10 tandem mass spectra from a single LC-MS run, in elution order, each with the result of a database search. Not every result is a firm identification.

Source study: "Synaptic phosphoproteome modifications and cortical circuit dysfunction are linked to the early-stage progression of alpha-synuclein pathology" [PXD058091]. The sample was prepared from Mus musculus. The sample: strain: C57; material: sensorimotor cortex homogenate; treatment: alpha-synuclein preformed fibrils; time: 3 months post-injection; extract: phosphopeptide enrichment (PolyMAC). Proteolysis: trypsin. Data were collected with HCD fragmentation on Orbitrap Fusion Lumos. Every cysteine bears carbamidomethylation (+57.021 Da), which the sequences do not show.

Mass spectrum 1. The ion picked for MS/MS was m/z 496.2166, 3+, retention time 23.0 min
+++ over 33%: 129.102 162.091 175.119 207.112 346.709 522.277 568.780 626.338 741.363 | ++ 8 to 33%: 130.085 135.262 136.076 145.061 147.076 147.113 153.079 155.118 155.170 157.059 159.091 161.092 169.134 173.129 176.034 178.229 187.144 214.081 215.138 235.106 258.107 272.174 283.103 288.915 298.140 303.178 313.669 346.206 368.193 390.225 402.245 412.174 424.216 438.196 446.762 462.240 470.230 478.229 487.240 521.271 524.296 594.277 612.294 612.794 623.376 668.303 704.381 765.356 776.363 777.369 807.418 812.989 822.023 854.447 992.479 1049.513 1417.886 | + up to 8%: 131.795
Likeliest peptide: FSSGSS[Phospho]IDSHVQR (prob. 0.45); FSS[Phospho]GSSIDSHVQR (prob. 0.35); FSSGS[Phospho]SIDSHVQR (prob. 0.10); FS[Phospho]SGSSIDSHVQR (prob. 0.05)
Too few site-determining ions to place the modification firmly.
Protein match: Small G protein signaling modulator 2 (Sgsm2, Q80U12)
Residues: 632-644
Measured neutral mass: 1485.628 Da
Peak identities under the best match:
175.12 → y1 +R
303.18 → y2 +Q
402.25 → y3 +V
626.34 → y5 +SH
313.67 → y5^2+
741.36 → y6 +D
854.45 → y7 +I
235.11 → b2 +FS
522.28 → y4-NH3
462.24 → y8-H3PO4^2+
207.11 → a2

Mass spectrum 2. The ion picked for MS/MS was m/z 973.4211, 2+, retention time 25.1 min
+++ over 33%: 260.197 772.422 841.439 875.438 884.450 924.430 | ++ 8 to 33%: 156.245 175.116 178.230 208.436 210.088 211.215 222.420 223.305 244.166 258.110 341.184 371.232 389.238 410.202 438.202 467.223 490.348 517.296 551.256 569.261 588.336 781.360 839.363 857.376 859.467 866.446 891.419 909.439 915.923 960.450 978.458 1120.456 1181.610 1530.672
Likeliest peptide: LGTGGGGS[Phospho]PDKS[Phospho]PSAQELK (prob. 0.70); LGT[Phospho]GGGGSPDKS[Phospho]PSAQELK (prob. 0.25)
Too few site-determining ions to place the modification firmly.
Protein match: E3 ubiquitin-protein ligase CHIP (Stub1, Q9WUD1)
Residues: 13-31
Measured neutral mass: 1944.828 Da
Peak identities under the best match:
260.20 → y2 +LK
389.24 → y3 +E
517.30 → y4 +Q
588.34 → y5 +A
772.42 → y7 +PS
371.23 → y3-H2O
841.44 → y8-H3PO4
1181.61 → y11-H3PO4
569.26 → b8-H3PO4
909.44 → b11-H3PO4
244.17 → a3
924.43 → prec-H3PO4^2+
258.11 → internal-QE
341.18 → internal-PDK

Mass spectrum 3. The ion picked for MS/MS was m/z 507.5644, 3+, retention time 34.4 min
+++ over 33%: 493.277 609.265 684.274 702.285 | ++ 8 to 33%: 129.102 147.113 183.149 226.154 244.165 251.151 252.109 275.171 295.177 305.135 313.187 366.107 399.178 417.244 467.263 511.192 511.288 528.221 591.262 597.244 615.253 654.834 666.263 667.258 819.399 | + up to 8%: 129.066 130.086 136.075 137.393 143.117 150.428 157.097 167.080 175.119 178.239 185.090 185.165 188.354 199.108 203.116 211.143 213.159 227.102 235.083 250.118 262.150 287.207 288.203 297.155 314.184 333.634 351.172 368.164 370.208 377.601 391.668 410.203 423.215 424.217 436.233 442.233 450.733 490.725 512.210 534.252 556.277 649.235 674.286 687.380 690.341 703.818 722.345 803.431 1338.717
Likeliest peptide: NHFESSPLPTS[Phospho]PK (prob. 0.98)
PTMs: phosphorylation on S11
Precursor mass error: +0.4 ppm
Share of listed intensity explained: 66%
Protein match: Potassium voltage-gated channel subfamily B member 1 (Kcnb1, Q03717)
Residues: 794-806
Measured neutral mass: 1519.671 Da
Peak identities:
147.11 → y1 +K
244.17 → y2 +P
512.21 → y4 +TS[Phospho]
609.27 → y5 +P
305.14 → y5^2+
722.35 → y6 +L
819.40 → y7 +P
410.20 → y7^2+
703.82 → y12^2+
252.11 → b2 +NH
399.18 → b3 +F
528.22 → b4 +E
615.25 → b5 +S
702.29 → b6 +S
129.10 → y1-H2O
130.09 → y1-NH3
226.15 → y2-H2O
313.19 → y3-H3PO4
157.10 → y3-H3PO4^2+
511.29 → y5-H3PO4
654.83 → y12-H3PO4^2+
235.08 → b2-NH3
511.19 → b4-NH3
597.24 → b5-H2O
684.27 → b6-H2O
674.29 → a6
167.08 → internal-SP-H2O
183.15 → internal-PL-CO
185.09 → internal-SP
199.11 → internal-PT
211.14 → internal-PL
366.11 → internal-PTS[Phospho]

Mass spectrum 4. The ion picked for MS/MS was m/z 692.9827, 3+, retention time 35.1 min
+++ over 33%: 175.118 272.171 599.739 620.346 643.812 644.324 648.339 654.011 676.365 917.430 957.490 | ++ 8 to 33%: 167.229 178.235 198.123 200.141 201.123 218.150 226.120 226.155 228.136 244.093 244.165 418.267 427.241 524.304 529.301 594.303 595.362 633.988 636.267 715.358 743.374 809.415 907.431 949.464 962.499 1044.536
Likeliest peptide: KSAELDASDSSSS[Phospho]SNLSLAK (prob. 0.25); KSAELDASDSSS[Phospho]SSNLSLAK (prob. 0.25); KSAELDASDSSSSS[Phospho]NLSLAK (prob. 0.25); KSAELDASDSS[Phospho]SSSNLSLAK (prob. 0.10)
Too few site-determining ions to place the modification firmly.
Protein match: MAP/microtubule affinity-regulating kinase 3 (Mark3, Q03141)
Residues: 367-386
Measured neutral mass: 2075.926 Da
Peak identities under the best match:
218.15 → y2 +AK
418.27 → y4 +SL
529.30 → b5
644.32 → b6 +D
715.36 → b7 +A
917.43 → b9 +SD
200.14 → y2-H2O
201.12 → y2-NH3
198.12 → b2-H2O

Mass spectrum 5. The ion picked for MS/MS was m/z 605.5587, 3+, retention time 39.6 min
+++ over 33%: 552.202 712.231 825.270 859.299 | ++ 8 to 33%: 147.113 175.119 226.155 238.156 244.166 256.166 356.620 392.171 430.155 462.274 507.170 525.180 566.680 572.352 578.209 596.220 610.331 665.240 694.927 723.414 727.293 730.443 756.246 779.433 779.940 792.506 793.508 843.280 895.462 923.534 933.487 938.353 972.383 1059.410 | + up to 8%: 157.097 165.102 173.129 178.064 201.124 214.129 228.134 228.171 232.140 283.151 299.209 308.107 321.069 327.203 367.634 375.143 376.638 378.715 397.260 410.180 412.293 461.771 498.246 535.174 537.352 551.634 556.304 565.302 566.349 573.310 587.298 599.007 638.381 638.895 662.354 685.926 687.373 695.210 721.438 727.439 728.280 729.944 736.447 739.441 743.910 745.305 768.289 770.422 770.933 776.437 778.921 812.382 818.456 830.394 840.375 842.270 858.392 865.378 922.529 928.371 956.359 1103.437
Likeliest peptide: RGS[Phospho]GSACSLFCCCGR (prob. 0.95)
PTMs: phosphorylation on S3
Precursor mass error: +1.4 ppm
Share of listed intensity explained: 50%
Protein match: Mucolipin-1 (Mcoln1, Q99J21)
Residues: 555-569
Measured neutral mass: 1813.654 Da
Peak identities:
175.12 → y1 +R
232.14 → y2 +G
392.17 → y3 +C
552.20 → y4 +C
712.23 → y5 +C
356.62 → y5^2+
859.30 → y6 +F
430.16 → y6^2+
972.38 → y7 +L
1059.41 → y8 +S
214.13 → b2 +RG
525.18 → b5 +S[Phospho]GS
596.22 → b6 +A
756.25 → b7 +C
843.28 → b8 +S
956.36 → b9 +L
1103.44 → b10 +F
375.14 → y3-NH3
535.17 → y4-NH3
695.21 → y5-NH3
842.27 → y6-NH3
283.15 → b3-H3PO4
507.17 → b5-H2O
498.25 → b6-H3PO4
578.21 → b6-H2O
745.31 → b8-H3PO4
825.27 → b8-H2O
858.39 → b9-H3PO4
938.35 → b9-H2O
928.37 → a9
173.13 → internal-SL-CO
201.12 → internal-SL
308.11 → internal-FC
321.07 → internal-CC

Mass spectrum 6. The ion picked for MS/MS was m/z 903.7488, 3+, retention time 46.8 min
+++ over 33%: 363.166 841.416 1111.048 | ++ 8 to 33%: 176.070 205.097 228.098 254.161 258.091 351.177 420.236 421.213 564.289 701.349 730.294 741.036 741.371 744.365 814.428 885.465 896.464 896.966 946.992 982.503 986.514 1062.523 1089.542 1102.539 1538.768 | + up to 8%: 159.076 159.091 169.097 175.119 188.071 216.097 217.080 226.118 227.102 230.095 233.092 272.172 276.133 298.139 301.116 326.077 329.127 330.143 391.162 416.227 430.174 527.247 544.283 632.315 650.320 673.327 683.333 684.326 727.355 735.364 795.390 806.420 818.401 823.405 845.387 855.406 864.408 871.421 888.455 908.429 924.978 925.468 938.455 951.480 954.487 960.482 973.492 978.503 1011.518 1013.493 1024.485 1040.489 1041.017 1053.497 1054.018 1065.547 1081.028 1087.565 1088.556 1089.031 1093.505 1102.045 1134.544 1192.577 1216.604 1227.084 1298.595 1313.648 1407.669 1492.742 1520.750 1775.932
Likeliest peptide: SAS[Phospho]YPCATPRPGAPETTALHGGFQR (prob. 0.98)
PTMs: phosphorylation on S3
Precursor mass error: +2.9 ppm
Share of listed intensity explained: 56%
Protein match: Autophagy-related protein 9A (Atg9a, Q68FE2)
Residues: 759-783
Measured neutral mass: 2708.225 Da
Peak identities:
175.12 → y1 +R
564.29 → y5
701.35 → y6 +H
351.18 → y6^2+
814.43 → y7 +L
885.47 → y8 +A
986.51 → y9 +T
1087.57 → y10 +T
544.28 → y10^2+
1216.60 → y11 +E
1313.65 → y12 +P
1538.77 → y15 +PGA
896.46 → y17^2+ +PR
946.99 → y18^2+ +T
982.50 → y19^2+ +A
1062.52 → y20^2+ +C
1111.05 → y21^2+ +P
1192.58 → y22^2+ +Y
795.39 → y22^3+
159.08 → b2 +SA
326.08 → b3 +S[Phospho]
684.33 → y6-NH3
1520.75 → y15-H2O
973.49 → y19-H2O^2+
1054.02 → y20-NH3^2+
1102.05 → y21-H2O^2+
1102.54 → y21-NH3^2+
1227.08 → y23-H3PO4^2+
228.10 → b3-H3PO4
391.16 → b4-H3PO4
1298.60 → b13-H3PO4
1024.49 → b20-H3PO4^2+
169.10 → internal-AP
205.10 → internal-GF
226.12 → internal-PGA
227.10 → internal-PE
230.10 → internal-PC-CO
254.16 → internal-PR
258.09 → internal-PC
276.13 → internal-FQ
298.14 → internal-APE
329.13 → internal-PCA
430.17 → internal-PCAT
896.97 → y17^2+ iso1

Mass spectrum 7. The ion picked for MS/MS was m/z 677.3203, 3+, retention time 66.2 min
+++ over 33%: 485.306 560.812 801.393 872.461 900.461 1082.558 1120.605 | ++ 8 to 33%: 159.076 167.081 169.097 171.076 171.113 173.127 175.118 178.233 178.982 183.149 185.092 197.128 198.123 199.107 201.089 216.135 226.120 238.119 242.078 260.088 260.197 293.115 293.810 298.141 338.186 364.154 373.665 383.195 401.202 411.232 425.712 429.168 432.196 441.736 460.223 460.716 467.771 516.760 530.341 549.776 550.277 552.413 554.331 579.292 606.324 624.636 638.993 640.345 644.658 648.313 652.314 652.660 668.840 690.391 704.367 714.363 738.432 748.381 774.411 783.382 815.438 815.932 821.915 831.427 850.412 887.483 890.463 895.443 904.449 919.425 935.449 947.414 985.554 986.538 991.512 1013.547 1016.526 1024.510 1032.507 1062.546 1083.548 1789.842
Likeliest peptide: MERPSISVIS[Phospho]PTS[Phospho]PGALK (prob. 0.90)
PTMs: phosphorylation on S10 and phosphorylation on S13
Precursor mass error: +1.7 ppm
Share of listed intensity explained: 35%
Protein match: Regulating synaptic membrane exocytosis protein 1 (Rims1, Q99NE5)
Residues: 554-571
Measured neutral mass: 2028.939 Da
Peak identities:
260.20 → y2 +LK
485.31 → y5 +PGA
652.31 → y6 +S[Phospho]
850.41 → y8 +PT
425.71 → y8^2+
714.36 → b6
801.39 → b7 +S
401.20 → b7^2+
900.46 → b8 +V
1013.55 → b9 +I
554.33 → y6-H3PO4
919.43 → y9-H3PO4
460.22 → y9-H3PO4^2+
1032.51 → y10-H3PO4
516.76 → y10-H3PO4^2+
783.38 → b7-H2O
441.74 → b8-H2O^2+
1082.56 → b10-H3PO4
985.55 → a9
644.66 → prec-H3PO4^3+
226.12 → internal-PGA

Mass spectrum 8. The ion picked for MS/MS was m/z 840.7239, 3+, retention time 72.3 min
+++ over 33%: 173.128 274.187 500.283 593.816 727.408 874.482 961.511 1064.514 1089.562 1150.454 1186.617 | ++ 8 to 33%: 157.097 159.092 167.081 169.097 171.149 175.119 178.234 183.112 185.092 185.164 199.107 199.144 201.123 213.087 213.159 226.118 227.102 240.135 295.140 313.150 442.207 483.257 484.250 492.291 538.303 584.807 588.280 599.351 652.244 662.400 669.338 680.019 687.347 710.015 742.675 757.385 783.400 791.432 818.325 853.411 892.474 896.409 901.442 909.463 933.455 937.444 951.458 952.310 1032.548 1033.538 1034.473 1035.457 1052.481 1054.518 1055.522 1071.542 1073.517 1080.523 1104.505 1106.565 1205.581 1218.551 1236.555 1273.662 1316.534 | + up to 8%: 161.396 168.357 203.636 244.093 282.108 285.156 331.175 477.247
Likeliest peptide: VVTTHS[Phospho]SGWDPSPGASFQVPEVR (prob. 0.40); VVTTHSS[Phospho]GWDPSPGASFQVPEVR (prob. 0.40); VVT[Phospho]THSSGWDPSPGASFQVPEVR (prob. 0.10); VVTT[Phospho]HSSGWDPSPGASFQVPEVR (prob. 0.05)
Too few site-determining ions to place the modification firmly.
Protein match: MAP6 domain-containing protein 1 (Map6d1, Q14BB9)
Residues: 149-171
Measured neutral mass: 2519.150 Da
Peak identities under the best match:
175.12 → y1 +R
274.19 → y2 +V
500.28 → y4 +PE
599.35 → y5 +V
727.41 → y6 +Q
874.48 → y7 +F
961.51 → y8 +S
1032.55 → y9 +A
1089.56 → y10 +G
1186.62 → y11 +P
593.82 → y11^2+
1273.66 → y12 +S
199.14 → b2 +VV
538.30 → b5 +TTH
1150.45 → b10
483.26 → y4-NH3
584.81 → y11-H2O^2+
937.44 → b9-H3PO4
1052.48 → b10-H3PO4
1236.56 → b12-H3PO4
1316.53 → b12-H2O
171.15 → a2
157.10 → internal-PS-CO
167.08 → internal-PS-H2O
173.13 → internal-VT-CO
183.11 → internal-VT-H2O
185.09 → internal-PS
199.11 → internal-PE-CO
201.12 → internal-VT
213.09 → internal-DP
226.12 → internal-PGA
227.10 → internal-PE
313.15 → internal-SPGA
588.28 → internal-PGASFQ
159.09 → immonium W

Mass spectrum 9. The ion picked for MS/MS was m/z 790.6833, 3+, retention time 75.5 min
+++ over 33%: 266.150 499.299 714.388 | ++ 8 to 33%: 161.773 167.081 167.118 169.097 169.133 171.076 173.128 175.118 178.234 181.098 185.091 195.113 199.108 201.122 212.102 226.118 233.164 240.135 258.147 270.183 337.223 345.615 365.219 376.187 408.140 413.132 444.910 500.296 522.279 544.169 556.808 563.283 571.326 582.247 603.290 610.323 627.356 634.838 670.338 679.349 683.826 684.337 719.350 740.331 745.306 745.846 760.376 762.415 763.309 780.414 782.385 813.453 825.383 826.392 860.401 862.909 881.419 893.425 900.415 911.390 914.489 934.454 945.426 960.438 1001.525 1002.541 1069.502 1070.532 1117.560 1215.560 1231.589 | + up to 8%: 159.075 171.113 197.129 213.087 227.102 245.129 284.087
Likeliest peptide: YS[Phospho]SCSTIFLDDSTVSQPNLR (prob. 0.30); YSSCST[Phospho]IFLDDSTVSQPNLR (prob. 0.20); YSSCS[Phospho]TIFLDDSTVSQPNLR (prob. 0.20); YSS[Phospho]CSTIFLDDSTVSQPNLR (prob. 0.20)
Too few site-determining ions to place the modification firmly.
Protein match: Cyclin-Y-like protein 1 (Ccnyl1, D3YUJ3)
Residues: 126-145
Measured neutral mass: 2369.028 Da
Peak identities under the best match:
175.12 → y1 +R
499.30 → y4 +PNL
627.36 → y5 +Q
714.39 → y6 +S
813.45 → y7 +V
1001.53 → y9 +ST
1231.59 → y11 +DD
610.32 → y5-NH3
376.19 → internal-FLD

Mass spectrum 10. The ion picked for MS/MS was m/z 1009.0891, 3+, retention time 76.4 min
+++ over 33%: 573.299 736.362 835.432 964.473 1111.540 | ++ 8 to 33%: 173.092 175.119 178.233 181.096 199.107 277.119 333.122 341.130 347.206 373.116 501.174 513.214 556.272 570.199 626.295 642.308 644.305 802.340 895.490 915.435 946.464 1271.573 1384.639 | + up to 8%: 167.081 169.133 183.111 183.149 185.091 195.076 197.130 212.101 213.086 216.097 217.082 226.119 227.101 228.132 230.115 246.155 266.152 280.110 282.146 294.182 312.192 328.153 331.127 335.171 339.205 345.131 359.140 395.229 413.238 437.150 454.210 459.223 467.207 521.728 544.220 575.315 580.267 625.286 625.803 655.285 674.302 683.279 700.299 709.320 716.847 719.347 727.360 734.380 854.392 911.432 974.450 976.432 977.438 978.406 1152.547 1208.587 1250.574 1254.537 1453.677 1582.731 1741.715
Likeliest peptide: TACPTITNDPDCQS[Phospho]LCFEVYPETAR (prob. 0.90); TACPTIT[Phospho]NDPDCQSLCFEVYPETAR (prob. 0.05)
Too few site-determining ions to place the modification firmly.
PTMs: phosphorylation on S14
Precursor mass error: +3.8 ppm
Share of listed intensity explained: 67%
Measured neutral mass: 3024.245 Da
Peak identities under the best match:
175.12 → y1 +R
246.16 → y2 +A
347.21 → y3 +T
573.30 → y5 +PE
736.36 → y6 +Y
835.43 → y7 +V
964.47 → y8 +E
1111.54 → y9 +F
556.27 → y9^2+
1271.57 → y10 +C
173.09 → b2 +TA
333.12 → b3 +C
644.31 → b6 +PTI
459.22 → y4-NH3
230.12 → y4-NH3^2+
946.46 → y8-H2O
1254.54 → y10-NH3
1453.68 → y12-H3PO4
513.21 → b5-H2O
626.30 → b6-H2O
976.43 → prec-H3PO4^3+
181.10 → internal-PT-H2O
185.09 → internal-DP-CO
199.11 → internal-PT
213.09 → internal-DP
216.10 → internal-TN
227.10 → internal-PE
277.12 → internal-FE
294.18 → internal-PTI-H2O
312.19 → internal-PTI
328.15 → internal-PET
331.13 → internal-TND
341.13 → internal-CPT-H2O
359.14 → internal-CPT
373.12 → internal-PDC
413.24 → internal-PTIT
437.15 → internal-CFE
501.17 → internal-PDCQ
642.31 → internal-PTITND